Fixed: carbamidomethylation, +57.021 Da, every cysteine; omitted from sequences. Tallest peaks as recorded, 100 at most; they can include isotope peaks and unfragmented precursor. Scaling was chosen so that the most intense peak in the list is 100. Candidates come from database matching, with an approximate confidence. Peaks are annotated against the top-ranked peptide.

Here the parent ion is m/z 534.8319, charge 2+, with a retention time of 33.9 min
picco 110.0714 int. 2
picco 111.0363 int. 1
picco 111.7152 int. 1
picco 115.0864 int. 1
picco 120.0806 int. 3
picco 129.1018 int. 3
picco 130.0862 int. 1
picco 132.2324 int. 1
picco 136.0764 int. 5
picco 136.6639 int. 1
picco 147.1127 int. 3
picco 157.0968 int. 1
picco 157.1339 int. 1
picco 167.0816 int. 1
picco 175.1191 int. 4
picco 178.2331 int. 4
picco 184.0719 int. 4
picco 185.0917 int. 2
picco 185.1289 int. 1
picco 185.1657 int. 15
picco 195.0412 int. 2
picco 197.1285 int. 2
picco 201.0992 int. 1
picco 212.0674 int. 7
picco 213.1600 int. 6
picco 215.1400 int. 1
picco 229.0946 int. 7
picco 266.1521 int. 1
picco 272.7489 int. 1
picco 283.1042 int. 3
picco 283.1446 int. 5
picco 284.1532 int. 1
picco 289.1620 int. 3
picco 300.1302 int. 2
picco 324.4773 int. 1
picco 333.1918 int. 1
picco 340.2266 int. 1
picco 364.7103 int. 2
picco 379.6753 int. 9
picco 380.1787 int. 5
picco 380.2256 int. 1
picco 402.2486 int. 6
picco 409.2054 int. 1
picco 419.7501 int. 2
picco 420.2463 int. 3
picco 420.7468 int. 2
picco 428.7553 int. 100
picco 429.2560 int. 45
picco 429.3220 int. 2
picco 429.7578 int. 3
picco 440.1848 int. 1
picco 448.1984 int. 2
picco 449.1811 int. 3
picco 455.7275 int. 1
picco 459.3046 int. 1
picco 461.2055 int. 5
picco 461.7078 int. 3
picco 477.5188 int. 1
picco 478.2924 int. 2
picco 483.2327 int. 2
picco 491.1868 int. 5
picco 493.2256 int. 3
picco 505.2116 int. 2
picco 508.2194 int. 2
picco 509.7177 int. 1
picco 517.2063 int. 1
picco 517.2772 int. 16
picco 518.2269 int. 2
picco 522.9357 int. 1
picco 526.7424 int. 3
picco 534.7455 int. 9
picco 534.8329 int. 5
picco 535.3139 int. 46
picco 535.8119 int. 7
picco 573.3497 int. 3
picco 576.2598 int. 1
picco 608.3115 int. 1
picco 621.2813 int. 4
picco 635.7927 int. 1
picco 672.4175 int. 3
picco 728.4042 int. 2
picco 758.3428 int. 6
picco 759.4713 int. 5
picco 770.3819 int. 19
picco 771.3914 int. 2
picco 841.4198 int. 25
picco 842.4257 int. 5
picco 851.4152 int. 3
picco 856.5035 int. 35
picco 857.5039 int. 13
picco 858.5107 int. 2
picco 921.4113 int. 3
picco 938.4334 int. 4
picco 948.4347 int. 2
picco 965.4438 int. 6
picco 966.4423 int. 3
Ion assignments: y1 147.1127 | y4 459.3046 | y5 573.3497 | y6 672.4175 | y7(2+) 380.2256 | y8 856.5035 | y8(2+) 428.7553 | y9(2+) 478.2924 | b2 213.1600 | y1-H2O 129.1018 | y1-NH3 130.0862 | y8-H2O(2+) 419.7501 | y8-NH3(2+) 420.2463 | a2 185.1657 | p(2+) 534.8329 | int. GV 157.0968 | int. PS-H2O 167.0816 | int. PS 185.0917 | int. VP 197.1285 | y8-NH3(2+) 13C 420.7468 | y8(2+) 13C 429.2560 | y8(2+) 13C2 429.7578 | y8 13C 857.5039 | y8 13C2 858.5107
Best hit: LVPSVNGVRK, 0.99
Monoisotopic mass: 1067.6451 Da; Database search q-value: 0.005
Likely interfering peptide: FYHQCWK (2+), giving y2 333.1918 | b3 448.1984 | y3 493.2256 | b4 576.2598 | y4 621.2813 | y5 758.3428 | y6 921.4113

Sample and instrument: The sample was digested using trypsin. Spectra were recorded on Orbitrap Fusion Lumos using HCD fragmentation.